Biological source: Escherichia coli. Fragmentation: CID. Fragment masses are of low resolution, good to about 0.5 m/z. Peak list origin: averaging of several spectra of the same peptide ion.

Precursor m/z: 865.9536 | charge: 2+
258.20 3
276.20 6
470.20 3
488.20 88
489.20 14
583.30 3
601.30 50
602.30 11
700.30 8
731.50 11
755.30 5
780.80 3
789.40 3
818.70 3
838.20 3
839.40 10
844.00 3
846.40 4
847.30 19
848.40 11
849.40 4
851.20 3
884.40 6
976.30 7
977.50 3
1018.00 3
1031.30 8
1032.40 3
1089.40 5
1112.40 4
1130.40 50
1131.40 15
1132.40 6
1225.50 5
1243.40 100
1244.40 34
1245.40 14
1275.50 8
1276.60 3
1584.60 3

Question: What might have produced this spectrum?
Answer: GLVWGELEFVLPDEK
Confidence: 99%

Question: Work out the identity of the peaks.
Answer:
1243.40 b11
488.20 y4
1130.40 b10
601.30 y5
1244.40 b11 isotope
847.30 y7
1131.40 b10 isotope
489.20 y4 isotope
602.30 y5 isotope
848.40 y7 isotope
731.50 y12 2+
700.30 y6
1031.30 b9
1275.50 y11
976.30 y8
884.40 b8
276.20 y2
755.30 b7
1089.40 y9
1225.50 b11-H2O
1112.40 b10-H2O
1032.40 b9 isotope
583.30 y5-H2O
258.20 y2-H2O
470.20 y4-H2O
1276.60 y11 isotope
1584.60 b14
780.80 y13 2+

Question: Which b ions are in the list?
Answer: b7, b8, b9, b10, b11 and b14.

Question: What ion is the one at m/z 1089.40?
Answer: You are looking at y9 at m/z 1089.40, which corresponds to the last 9 residues (LEFVLPDEK), charge 1+.

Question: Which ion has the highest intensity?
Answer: Peak m/z 1243.40 -> b11: the first 11 residues (GLVWGELEFVL), charge 1+.